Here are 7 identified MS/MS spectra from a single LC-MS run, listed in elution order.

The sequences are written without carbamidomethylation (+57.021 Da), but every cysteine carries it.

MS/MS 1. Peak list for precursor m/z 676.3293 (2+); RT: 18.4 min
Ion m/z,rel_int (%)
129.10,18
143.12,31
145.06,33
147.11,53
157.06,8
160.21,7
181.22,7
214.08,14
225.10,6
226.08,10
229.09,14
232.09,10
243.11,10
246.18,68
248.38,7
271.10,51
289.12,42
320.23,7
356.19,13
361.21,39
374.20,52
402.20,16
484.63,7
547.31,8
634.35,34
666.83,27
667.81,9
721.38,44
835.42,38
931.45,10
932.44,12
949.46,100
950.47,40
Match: SGSGINNSSSVDVK isolated at M+1
Posterior probability: 99%
Runners-up: none
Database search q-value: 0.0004
Protein match: Uncharacterized protein (DDB_G0272502, Q8T268)
Matched peaks: 147.11: y(1), 246.18: y(2), 361.21: y(3), 547.31: y(5), 634.35: y(6), 721.38: y(7), 835.42: y(8), 949.46: y(9), 145.06: b(2), 232.09: b(3), 289.12: b(4), 402.20: b(5), 129.10: y(1)-H2O, 931.45: y(9)-H2O, 932.44: y(9)-NH3, 214.08: b(3)-H2O, 271.10: b(4)-H2O, 374.20: a(5), 666.83: prec-H2O^2+, 229.09: internal-NN

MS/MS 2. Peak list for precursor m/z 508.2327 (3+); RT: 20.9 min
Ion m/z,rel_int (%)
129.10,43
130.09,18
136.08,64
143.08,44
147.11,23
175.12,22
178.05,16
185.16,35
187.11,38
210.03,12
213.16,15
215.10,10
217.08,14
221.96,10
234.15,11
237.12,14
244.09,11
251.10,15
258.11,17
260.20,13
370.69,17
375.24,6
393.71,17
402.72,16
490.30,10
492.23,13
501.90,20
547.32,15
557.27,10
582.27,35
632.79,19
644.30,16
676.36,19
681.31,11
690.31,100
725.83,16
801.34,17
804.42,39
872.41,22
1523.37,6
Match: AADTYQDLSHDASK isolated at M+1
Posterior probability: 99%
Runners-up: none
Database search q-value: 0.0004
Protein match: SrfA-induced gene J protein (sigJ, Q6TMJ3)
Matched peaks: 147.11: y(1), 234.15: y(2), 557.27: y(5), 644.30: y(6), 872.41: y(8), 582.27: y(10)^2+, 632.79: y(11)^2+, 690.31: y(12)^2+, 725.83: y(13)^2+, 143.08: b(2), 258.11: b(3), 129.10: y(1)-H2O, 130.09: y(1)-NH3, 492.23: y(9)-NH3^2+, 681.31: y(12)-H2O^2+, 501.90: prec-H2O^3+, 217.08: internal-DT, 244.09: internal-QD, 136.08: imm(Y)

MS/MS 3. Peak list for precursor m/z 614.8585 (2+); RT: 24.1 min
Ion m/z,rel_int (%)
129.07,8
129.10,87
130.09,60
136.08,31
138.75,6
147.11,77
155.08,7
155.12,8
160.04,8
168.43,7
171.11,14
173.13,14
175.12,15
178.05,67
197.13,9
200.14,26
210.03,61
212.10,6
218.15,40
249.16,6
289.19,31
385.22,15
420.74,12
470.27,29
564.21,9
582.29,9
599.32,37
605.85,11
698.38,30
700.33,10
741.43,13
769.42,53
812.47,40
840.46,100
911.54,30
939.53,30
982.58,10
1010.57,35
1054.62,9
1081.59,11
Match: RIAEEVAAVAAK isolated at M+1
Posterior probability: 99%
Runners-up: none
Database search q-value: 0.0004
Protein match: Elongation factor 1 beta central acidic region eukaryote domain-containing protein (DDB_G0270864, Q55E22)
Matched peaks: 147.11: y(1), 218.15: y(2), 289.19: y(3), 470.27: b(4), 599.32: b(5), 698.38: b(6), 769.42: b(7), 385.22: b(7)^2+, 840.46: b(8), 420.74: b(8)^2+, 939.53: b(9), 1010.57: b(10), 1081.59: b(11), 129.10: y(1)-H2O, 130.09: y(1)-NH3, 200.14: y(2)-H2O, 582.29: b(5)-NH3, 741.43: a(7), 812.47: a(8), 911.54: a(9), 605.85: prec-NH3^2+, 171.11: internal-VA

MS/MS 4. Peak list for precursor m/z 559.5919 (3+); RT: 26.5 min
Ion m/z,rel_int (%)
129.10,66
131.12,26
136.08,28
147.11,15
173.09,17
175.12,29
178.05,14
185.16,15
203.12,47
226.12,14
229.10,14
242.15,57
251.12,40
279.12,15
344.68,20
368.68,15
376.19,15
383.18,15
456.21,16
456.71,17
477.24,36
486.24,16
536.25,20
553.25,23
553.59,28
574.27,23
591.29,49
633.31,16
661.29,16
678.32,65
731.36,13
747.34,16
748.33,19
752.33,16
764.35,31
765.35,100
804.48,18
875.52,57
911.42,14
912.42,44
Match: FMKEPMFSSNTNSR isolated at M+1
Posterior probability: 99%
Runners-up: none
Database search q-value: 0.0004
Matched peaks: 175.12: y(1), 376.19: y(3), 477.24: y(4), 591.29: y(5), 678.32: y(6), 765.35: y(7), 383.18: y(7)^2+, 912.42: y(8), 456.71: y(8)^2+, 279.12: b(2), 536.25: b(4), 633.31: b(5), 764.35: b(6), 911.42: b(7), 456.21: b(7)^2+, 661.29: y(6)-NH3, 747.34: y(7)-H2O, 748.33: y(7)-NH3, 251.12: a(2), 553.25: prec-H2O^3+, 553.59: prec-NH3^3+, 229.10: internal-PM, 486.24: internal-MKEP

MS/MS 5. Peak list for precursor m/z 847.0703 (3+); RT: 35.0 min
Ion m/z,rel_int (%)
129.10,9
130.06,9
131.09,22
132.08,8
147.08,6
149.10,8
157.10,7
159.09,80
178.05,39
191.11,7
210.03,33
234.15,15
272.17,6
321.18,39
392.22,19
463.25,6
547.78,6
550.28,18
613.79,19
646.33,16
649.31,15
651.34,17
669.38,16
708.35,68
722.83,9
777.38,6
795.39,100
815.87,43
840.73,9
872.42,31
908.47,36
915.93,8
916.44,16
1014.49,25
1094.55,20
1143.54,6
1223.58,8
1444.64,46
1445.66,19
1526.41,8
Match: NAVRVETEDETAEWLSGTSAASSK isolated at M+1
Posterior probability: 99%
Runners-up: none
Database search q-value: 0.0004
Protein match: Translocon-associated protein subunit alpha (ssr1, Q54R45)
Matched peaks: 234.15: y(2), 321.18: y(3), 392.22: y(4), 463.25: y(5), 550.28: y(6), 651.34: y(7), 708.35: y(8), 795.39: y(9), 908.47: y(10), 1094.55: y(11), 547.78: y(11)^2+, 1223.58: y(12), 669.38: b(6), 1014.49: b(9), 1143.54: b(10), 1444.64: b(13), 722.83: b(13)^2+, 815.87: b(14)^2+, 872.42: b(15)^2+, 915.93: b(16)^2+, 129.10: y(1)-H2O, 777.38: y(9)-H2O, 613.79: b(11)-H2O^2+, 649.31: b(12)-H2O^2+, 840.73: prec-H2O^3+, 159.09: imm(W), 916.44: b(16)^2+ 13C

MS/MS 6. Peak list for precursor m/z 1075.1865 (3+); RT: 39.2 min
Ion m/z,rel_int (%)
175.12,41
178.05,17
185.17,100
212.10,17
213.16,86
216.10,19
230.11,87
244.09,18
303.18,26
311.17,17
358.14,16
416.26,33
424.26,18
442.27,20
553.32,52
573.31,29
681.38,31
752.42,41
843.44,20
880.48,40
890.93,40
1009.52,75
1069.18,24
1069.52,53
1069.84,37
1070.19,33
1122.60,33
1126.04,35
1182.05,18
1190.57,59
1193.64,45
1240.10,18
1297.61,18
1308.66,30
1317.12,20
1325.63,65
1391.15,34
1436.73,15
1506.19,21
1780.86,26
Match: IVTQMGNVENNEITNEQDAIEQAQHLQR isolated at M+1
Posterior probability: 99%
Runners-up: none
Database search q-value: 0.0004
Protein match: cAMP-inducible prespore protein D7 (D7, P54682)
Matched peaks: 175.12: y(1), 303.18: y(2), 416.26: y(3), 553.32: y(4), 681.38: y(5), 752.42: y(6), 880.48: y(7), 1009.52: y(8), 1122.60: y(9), 1193.64: y(10), 1308.66: y(11), 1436.73: y(12), 1780.86: y(15), 890.93: y(15)^2+, 1126.04: y(19)^2+, 1190.57: y(20)^2+, 1240.10: y(21)^2+, 1325.63: y(23)^2+, 1391.15: y(24)^2+, 213.16: b(2), 442.27: b(4), 573.31: b(5), 843.44: b(8), 1182.05: y(20)-NH3^2+, 1317.12: y(23)-NH3^2+, 424.26: b(4)-H2O, 185.17: a(2), 1069.18: prec-NH3^3+, 212.10: internal-TQ-H2O, 216.10: internal-TN, 230.11: internal-TQ, 244.09: internal-EN, 358.14: internal-ENN, 1069.52: prec-NH3^3+ 13C

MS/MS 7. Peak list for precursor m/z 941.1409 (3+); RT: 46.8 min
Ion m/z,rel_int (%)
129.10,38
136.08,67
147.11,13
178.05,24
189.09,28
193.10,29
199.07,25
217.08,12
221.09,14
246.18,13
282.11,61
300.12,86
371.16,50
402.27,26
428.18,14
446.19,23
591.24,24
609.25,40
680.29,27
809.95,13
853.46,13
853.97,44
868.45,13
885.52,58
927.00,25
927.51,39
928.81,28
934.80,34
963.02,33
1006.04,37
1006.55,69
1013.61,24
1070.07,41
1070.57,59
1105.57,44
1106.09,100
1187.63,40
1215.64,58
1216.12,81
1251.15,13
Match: DTTAGYAQSAFSTYNQVKPLSWGVVK isolated at M+3
Posterior probability: 99%
Runners-up: none
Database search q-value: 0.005
Protein match: SD-repeat containing protein B domain-containing protein (DDB_G0269618, Q55DL3)
Matched peaks: 147.11: y(1), 246.18: y(2), 402.27: y(4), 885.52: y(8), 1013.61: y(9), 809.95: y(14)^2+, 853.46: y(15)^2+, 927.00: y(16)^2+, 1006.04: y(18)^2+, 1070.07: y(19)^2+, 1105.57: y(20)^2+, 1215.64: y(22)^2+, 1251.15: y(23)^2+, 217.08: b(2), 446.19: b(5), 609.25: b(6), 680.29: b(7), 129.10: y(1)-H2O, 199.07: b(2)-H2O, 300.12: b(3)-H2O, 371.16: b(4)-H2O, 428.18: b(5)-H2O, 591.24: b(6)-H2O, 189.09: a(2), 193.10: internal-GY-CO, 221.09: internal-GY, 136.08: imm(Y), 927.51: y(16)^2+ 13C, 1006.55: y(18)^2+ 13C, 1070.57: y(19)^2+ 13C

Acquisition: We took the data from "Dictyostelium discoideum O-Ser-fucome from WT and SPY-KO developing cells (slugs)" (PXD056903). The biological source of the sample is Dictyostelium discoideum. O-fucosylated proteins of Dictyostelium discoideum slugs were captured by immunoprecipitation with anti-O-Ser-fucose antibodies. Wild-type AX3 was compared with a spy knockout lacking the O-fucosyltransferase, using three biological replicates with three technical replicates each. Conditions of this sample: strain: AX3; genotype: wild type; treatment: immunoprecipitation with anti-O-Ser-fucose antibody; extract: anti-FOS immunoprecipitate. Proteolysis: trypsin. MS/MS on Q Exactive Plus, fragmentation by HCD.